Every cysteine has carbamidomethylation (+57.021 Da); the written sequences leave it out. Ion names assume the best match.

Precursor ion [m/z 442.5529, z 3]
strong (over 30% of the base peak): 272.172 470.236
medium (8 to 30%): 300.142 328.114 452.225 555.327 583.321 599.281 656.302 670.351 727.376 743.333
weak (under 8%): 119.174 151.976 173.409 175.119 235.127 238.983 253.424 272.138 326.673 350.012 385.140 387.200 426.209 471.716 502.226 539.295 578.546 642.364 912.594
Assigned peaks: 175.119 y1 +R, 272.172 y2 +P, 387.200 y3 +D, 502.226 y4 +D, 599.281 y5 +P, 300.142 y5(2+), 656.302 y6 +G, 743.333 y7 +S, 272.138 b2 +RD, 470.236 b4 +PT, 583.321 b5 +I, 670.351 b6 +S, 727.376 b7 +G, 452.225 b4-H2O, 326.673 b6-H2O(2+), 555.327 a5, 328.114 internal PDD
Possible identities:
1) RDPTISGPDDPR [near certain, 99%]
PTMs: none
Chemical formula: C54H88N18O21
Error: -0.2 ppm
Share of listed intensity explained: 87%
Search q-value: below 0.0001
Protein match: Tail assembly chaperone (FEAC_09140, A0A0D8FY62)
Neutral mass: 1324.637 Da
Cleavage: one end was not made by the enzyme
Residues whose order the peaks leave open: R1-D2, P3-T4

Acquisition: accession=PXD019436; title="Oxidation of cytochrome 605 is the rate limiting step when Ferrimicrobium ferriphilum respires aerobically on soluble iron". The biological source of the sample is Ferrimicrobium acidiphilum DSM 19497. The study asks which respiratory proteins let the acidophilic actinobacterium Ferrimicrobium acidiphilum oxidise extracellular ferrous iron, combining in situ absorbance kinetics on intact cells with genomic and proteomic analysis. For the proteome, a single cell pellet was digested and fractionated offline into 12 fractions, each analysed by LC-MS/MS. For digestion, trypsin was used. Instrument used: Orbitrap Fusion. Fragmentation used: HCD.